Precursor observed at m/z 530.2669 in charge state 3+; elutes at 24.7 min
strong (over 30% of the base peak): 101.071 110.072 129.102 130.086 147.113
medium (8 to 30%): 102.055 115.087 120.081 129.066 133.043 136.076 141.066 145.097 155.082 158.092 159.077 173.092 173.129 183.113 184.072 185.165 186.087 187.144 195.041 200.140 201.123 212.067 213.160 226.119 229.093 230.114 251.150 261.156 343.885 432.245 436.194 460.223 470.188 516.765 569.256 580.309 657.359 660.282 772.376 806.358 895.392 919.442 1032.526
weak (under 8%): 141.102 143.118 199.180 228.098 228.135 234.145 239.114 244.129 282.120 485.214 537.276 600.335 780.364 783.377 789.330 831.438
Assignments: 147.113 is y(1), 261.156 is y(2), 806.358 is y(6), 919.442 is y(7), 460.223 is y(7) 2+, 1032.526 is y(8), 516.765 is y(8) 2+, 229.093 is b(2), 129.102 is y(1)-H2O, 130.086 is y(1)-NH3, 244.129 is y(2)-NH3, 789.330 is y(6)-NH3, 212.067 is b(2)-NH3, 101.071 is Q immonium, 133.043 is C(cam) immonium
First choice: NNTQVLINC[Carbamidomethyl]RN[Deamidated]NK (strong) / NNTQVLINC[Carbamidomethyl]RNN[Deamidated]K (very weak)
The fragments leave the site open.
PTMs: carbamidomethylation on C9 and deamidation on N11
Mass error: +0.1 ppm
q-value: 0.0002
Precursor neutral mass: 1587.779 Da
Order not fixed by the main ion series: T3-V5, N8-N11

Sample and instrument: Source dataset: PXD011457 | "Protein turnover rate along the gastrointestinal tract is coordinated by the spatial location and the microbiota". Species: Mus musculus. Sample details: fraction: SAX fraction pH 11. Proteins were subjected to digestion with trypsin. Frag. method: HCD.